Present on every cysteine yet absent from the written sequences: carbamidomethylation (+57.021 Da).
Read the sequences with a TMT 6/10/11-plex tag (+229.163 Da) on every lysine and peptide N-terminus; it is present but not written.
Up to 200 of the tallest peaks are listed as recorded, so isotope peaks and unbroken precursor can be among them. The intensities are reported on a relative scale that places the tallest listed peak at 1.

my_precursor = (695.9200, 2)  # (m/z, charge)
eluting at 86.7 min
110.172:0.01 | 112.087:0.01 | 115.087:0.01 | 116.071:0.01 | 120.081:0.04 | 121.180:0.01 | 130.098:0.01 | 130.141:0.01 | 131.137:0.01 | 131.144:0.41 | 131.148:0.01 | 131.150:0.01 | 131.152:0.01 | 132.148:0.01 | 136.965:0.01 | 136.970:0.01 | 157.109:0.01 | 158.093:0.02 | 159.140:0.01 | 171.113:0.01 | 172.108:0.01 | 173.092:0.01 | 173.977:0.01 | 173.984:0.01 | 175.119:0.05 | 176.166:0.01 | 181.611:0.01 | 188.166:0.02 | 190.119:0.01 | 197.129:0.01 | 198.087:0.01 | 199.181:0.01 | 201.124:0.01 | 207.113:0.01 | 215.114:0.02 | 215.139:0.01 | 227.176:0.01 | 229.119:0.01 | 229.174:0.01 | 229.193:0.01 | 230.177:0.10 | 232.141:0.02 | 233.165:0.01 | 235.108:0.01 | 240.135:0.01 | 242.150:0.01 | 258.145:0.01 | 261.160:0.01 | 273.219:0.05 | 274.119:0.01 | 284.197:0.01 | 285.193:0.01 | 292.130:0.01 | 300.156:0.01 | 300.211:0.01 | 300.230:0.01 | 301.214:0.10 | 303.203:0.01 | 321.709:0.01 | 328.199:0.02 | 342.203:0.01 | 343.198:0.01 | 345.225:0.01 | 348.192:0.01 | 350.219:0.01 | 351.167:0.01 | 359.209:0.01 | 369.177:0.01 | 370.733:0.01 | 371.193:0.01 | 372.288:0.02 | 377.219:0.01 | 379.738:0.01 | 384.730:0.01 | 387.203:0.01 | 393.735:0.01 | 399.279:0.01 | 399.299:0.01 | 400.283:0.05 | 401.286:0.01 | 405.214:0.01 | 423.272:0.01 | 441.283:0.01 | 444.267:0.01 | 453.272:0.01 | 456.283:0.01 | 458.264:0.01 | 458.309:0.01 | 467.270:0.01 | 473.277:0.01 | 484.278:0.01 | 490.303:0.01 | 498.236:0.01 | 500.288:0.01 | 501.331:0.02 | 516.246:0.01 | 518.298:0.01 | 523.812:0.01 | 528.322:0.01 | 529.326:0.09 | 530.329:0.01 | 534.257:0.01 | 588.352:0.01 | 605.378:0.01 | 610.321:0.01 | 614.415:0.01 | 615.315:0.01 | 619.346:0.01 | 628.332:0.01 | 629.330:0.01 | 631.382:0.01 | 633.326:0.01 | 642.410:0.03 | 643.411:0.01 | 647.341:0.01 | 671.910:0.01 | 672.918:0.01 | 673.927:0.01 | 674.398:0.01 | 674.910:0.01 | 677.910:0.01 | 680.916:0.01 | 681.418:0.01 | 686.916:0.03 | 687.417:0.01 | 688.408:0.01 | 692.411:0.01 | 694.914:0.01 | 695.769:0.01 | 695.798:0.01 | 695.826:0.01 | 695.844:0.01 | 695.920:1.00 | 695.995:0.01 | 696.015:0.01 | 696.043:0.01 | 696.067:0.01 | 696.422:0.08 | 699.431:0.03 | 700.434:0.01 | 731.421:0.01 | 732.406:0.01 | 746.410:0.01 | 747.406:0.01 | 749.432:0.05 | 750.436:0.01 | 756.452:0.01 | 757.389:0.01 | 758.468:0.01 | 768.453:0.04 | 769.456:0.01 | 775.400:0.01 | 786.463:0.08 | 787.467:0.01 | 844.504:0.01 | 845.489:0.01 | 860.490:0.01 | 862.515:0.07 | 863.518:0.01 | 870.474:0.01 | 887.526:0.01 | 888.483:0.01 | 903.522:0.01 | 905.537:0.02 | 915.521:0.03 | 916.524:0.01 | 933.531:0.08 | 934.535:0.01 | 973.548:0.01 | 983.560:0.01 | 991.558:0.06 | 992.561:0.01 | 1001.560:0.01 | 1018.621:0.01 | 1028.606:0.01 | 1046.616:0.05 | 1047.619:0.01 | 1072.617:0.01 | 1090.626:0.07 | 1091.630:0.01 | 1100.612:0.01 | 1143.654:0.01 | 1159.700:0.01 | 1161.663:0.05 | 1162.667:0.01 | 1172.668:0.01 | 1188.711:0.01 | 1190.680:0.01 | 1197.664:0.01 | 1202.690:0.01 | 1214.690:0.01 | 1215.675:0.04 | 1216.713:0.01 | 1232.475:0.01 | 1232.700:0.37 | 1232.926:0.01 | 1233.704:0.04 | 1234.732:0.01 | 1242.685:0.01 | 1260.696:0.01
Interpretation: AVEIGSFLLGR
Confidence in the match: 0.99
Modified residues: only the fixed ones
Intensity explained: 64%
Protein's organism: Escherichia coli
Measured neutral mass: 1389.825 Da
Order not fixed by the main ion series: none
Fragment annotation:
695.920 p++
131.144 reporter ion
933.531 b7
786.463 b6
1090.626 y10
862.515 y8
991.558 y9
175.119 y1
1046.616 b8
749.432 y7
768.453 b6-H2O
120.081 immonium F
686.916 p-H2O++
642.410 b4
699.431 b5
915.521 b7-H2O
215.114 y2-NH3
328.199 y3-NH3
158.093 y1-NH3
905.537 a7
232.141 y2
345.225 y3
458.309 y4
1159.700 b9
405.214 IGSF internal
130.141 reporter ion
605.378 y5
692.411 y6
973.548 y9-H2O
274.119 GSF-H2O internal
1091.630 y10 13C
441.283 y4-NH3
1216.713 b10
131.148 reporter ion
1018.621 a8
992.561 y9 13C
863.518 y8 13C
292.130 GSF internal
131.150 reporter ion
261.160 FL internal
199.181 LL-CO internal
229.119 VE internal
934.535 b7 13C
112.087 immonium R-NH3
348.192 SFL internal
157.109 y1-H2O
787.467 b6 13C
750.436 y7 13C
171.113 IG internal
1047.619 b8 13C
233.165 FL-CO internal
227.176 LL internal
235.108 SF internal
732.406 y7-NH3
207.113 SF-CO internal
300.156 EIG internal
844.504 y8-H2O
1028.606 b8-H2O
1072.617 y10-H2O
131.137 reporter ion
687.417 p-H2O++ 13C
674.398 y6-H2O
240.135 IGS-H2O internal
845.489 y8-NH3
769.456 b6-H2O 13C
588.352 y5-NH3
916.524 b7-H2O 13C
201.124 VE-CO internal
731.421 y7-H2O
284.197 LLG internal
700.434 b5 13C
258.145 IGS internal
643.411 b4 13C
342.203 VEI internal

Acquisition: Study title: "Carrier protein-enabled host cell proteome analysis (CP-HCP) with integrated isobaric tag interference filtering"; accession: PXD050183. In terms of species, the sample is from Escherichia coli. Sample details: strain: DH5-alpha; material: cell lysate digest; medium: LB broth. The digestion used trypsin. Data were collected with HCD fragmentation on Orbitrap Fusion.